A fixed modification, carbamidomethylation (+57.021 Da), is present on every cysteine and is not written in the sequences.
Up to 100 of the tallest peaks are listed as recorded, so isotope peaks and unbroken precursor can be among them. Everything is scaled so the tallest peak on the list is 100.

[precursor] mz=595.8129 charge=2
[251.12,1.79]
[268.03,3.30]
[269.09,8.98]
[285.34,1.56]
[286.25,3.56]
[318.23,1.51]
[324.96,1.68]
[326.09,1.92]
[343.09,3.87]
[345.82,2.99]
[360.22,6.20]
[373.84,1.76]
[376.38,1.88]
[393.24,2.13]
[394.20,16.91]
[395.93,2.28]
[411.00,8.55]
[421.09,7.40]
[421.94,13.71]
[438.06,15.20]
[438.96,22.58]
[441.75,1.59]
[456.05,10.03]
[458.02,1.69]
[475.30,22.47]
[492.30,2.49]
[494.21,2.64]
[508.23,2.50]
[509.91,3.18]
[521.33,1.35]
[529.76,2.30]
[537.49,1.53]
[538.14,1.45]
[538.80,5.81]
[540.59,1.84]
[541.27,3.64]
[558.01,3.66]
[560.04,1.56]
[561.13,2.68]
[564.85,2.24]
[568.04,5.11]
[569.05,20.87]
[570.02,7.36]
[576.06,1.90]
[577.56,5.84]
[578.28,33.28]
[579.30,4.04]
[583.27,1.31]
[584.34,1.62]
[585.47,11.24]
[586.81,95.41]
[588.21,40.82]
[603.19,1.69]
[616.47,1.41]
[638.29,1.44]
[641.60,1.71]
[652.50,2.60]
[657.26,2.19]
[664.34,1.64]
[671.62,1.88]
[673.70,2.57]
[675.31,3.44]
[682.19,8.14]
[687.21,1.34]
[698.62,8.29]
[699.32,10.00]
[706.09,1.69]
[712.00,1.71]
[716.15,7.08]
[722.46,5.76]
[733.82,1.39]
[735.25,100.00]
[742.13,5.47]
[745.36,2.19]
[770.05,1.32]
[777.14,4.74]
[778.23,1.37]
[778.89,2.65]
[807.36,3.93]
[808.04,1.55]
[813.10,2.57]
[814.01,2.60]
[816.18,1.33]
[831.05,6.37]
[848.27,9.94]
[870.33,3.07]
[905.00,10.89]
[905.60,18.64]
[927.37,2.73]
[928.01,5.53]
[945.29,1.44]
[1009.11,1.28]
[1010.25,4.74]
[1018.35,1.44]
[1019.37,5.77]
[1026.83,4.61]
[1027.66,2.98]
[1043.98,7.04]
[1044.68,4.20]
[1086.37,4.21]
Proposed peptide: NGNGLFIDNVK
Confidence: 0.99
Modified residues: none
Molecular formula: C52H83N15O17
Calculated mass: 1189.6091 Da
Intensity explained: 52%
Bond coverage: 7 of 10
Species: Trichococcus patagoniensis
Neutral mass: 1189.611 Da
Marked peaks:
| m/z | ion |
|---|---|
| 268.03 | b3-H2O |
| 269.09 | b3-NH3 |
| 360.22 | y3 |
| 438.06 | b5-H2O |
| 438.96 | b5-NH3 |
| 456.05 | b5 |
| 475.30 | y4 |
| 586.81 | p-H2O^2 |
| 588.21 | y5 |
| 699.32 | b7-NH3 |
| 716.15 | b7 |
| 735.25 | y6 |
| 848.27 | y7 |
| 905.60 | y8 |
| 927.37 | b9-H2O |
| 1019.37 | y9 |

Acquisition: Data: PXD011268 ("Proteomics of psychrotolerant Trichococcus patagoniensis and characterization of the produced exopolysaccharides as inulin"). Sample from Trichococcus patagoniensis. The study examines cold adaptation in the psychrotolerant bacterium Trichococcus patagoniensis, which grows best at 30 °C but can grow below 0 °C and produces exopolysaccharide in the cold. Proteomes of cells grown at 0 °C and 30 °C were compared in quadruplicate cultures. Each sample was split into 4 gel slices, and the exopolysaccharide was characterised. Experimental condition: strain: DSM 18806T; material: cells; treatment: growth at 30 °C; extract: French press lysate, in-gel tryptic digest; fraction: gel slice a. Enzyme used for proteolysis: trypsin. Tandem mass spectra were obtained on LTQ Orbitrap by means of CID fragmentation. Fragment masses are of low resolution, good to about 0.5 m/z.